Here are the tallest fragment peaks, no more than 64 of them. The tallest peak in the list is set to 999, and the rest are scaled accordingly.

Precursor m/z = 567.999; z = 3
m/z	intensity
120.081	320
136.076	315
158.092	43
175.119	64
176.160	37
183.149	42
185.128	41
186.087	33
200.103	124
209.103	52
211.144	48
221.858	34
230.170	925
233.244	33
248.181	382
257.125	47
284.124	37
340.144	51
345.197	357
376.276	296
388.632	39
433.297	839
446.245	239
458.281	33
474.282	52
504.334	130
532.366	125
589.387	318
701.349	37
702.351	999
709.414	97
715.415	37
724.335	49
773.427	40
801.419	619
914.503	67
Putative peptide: (+229.16)-N(+0.98)IEDVIAQGVGK(+229.16) (0.99)
Modified residues: a TMT 6/10/11-plex tag on the N-terminus, deamidation on N1 and a TMT 6/10/11-plex tag on K12
Chemical formula: C69[13C]8H130N16[15N]2O24
Monoisotopic mass: 1700.9714 Da
Backbone bonds with an ion: 9 of 11
Precursor neutral mass: 1700.975 Da
Stretches of unproven order: E3-D4, A7-Q8
Fragment annotation:
- internal-QG-CO, 158.092
- internal-IA, 185.128
- internal-QG, 186.087
- internal-AQ, 200.103
- intact tag, 230.170
- internal-AQG, 257.125
- b(1), 345.197
- y(1), 376.276
- y(2), 433.297
- b(2), 458.281
- y(3), 532.366
- y(4), 589.387
- b(4), 702.351
- a(5), 773.427
- b(5), 801.419
- b(6), 914.503

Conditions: organism=Mus musculus. Experimental condition: material: liver. The digestion used trypsin. Spectra from Q Exactive HF.